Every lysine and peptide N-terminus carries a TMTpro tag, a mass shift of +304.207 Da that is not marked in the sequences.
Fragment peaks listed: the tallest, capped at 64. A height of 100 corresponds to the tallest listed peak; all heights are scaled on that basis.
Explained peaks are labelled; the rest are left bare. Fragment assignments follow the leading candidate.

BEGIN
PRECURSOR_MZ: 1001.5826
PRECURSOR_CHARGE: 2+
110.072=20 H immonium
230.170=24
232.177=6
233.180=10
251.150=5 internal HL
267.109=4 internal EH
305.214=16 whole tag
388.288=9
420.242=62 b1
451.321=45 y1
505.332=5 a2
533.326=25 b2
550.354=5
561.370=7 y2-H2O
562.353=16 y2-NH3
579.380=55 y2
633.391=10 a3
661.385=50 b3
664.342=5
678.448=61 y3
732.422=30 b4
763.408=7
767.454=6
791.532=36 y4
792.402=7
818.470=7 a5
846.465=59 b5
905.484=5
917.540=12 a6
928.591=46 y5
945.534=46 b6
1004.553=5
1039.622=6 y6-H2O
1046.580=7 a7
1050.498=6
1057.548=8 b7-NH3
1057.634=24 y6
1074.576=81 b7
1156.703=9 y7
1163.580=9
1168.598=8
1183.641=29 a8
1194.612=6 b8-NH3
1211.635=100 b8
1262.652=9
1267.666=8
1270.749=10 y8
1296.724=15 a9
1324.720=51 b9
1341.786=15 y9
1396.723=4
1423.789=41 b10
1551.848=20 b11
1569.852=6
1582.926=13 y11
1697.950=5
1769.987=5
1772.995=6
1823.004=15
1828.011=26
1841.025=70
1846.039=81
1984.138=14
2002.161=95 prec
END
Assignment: DLQANVEHLVQK
Assignment confidence: very strong
Modified residues: only the fixed ones; Elemental formula: C76[13C]14H150N20[15N]4O26; Calculated monoisotopic mass: 2001.1504 Da; Cleavages seen: 11 of 11; Protein match: ATP-dependent 6-phosphofructokinase, muscle type (PFKM, P08237); Organism: Homo sapiens; Order not fixed by the main ion series: none

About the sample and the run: The sample analysed here came from Homo sapiens. Digestion of the proteins employed trypsin. Spectra from Q Exactive HF-X. Charge deconvolution was applied to those fragments whose charge was readable.